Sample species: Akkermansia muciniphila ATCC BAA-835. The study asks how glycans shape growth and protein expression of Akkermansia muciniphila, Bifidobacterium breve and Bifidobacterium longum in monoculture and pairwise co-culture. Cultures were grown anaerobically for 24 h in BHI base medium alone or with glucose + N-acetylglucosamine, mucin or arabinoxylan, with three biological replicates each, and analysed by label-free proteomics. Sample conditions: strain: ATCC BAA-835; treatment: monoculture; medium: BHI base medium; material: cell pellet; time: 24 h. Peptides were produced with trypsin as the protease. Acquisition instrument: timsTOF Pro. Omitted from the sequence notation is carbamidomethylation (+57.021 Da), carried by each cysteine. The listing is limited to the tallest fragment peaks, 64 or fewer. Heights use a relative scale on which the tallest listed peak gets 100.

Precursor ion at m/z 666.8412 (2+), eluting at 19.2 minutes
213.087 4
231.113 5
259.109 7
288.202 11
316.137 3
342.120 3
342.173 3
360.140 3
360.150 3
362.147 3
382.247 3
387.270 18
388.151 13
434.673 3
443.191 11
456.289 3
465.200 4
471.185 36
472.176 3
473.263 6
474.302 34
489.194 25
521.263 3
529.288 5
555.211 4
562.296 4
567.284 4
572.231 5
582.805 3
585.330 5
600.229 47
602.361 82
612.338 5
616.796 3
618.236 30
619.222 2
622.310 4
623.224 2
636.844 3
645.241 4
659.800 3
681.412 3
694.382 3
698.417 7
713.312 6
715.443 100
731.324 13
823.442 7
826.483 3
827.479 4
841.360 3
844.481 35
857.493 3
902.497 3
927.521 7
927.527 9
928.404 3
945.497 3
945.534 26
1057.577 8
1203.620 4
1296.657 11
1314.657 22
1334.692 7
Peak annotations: 288.202 [y2]; 387.270 [y3]; 474.302 [y4]; 602.361 [y5]; 715.443 [y6]; 844.481 [y7]; 945.534 [y8]; 259.109 [b2]; 388.151 [b3]; 489.194 [b4]; 618.236 [b5]; 731.324 [b6]; 456.289 [y4-18]; 585.330 [y5-17]; 698.417 [y6-17]; 826.483 [y7-18]; 927.527 [y8-18]; 1203.620 [y10-18]; 471.185 [b4-18]; 600.229 [b5-18]; 713.312 [b6-18]; 841.360 [b7-18]; 928.404 [b8-18]; 231.113 [a2]; 360.150 [a3]; 360.140 [int(ETE)]
Peptide call: (-18.01)-EFETELQSVIR
Confidence: leaning, 75%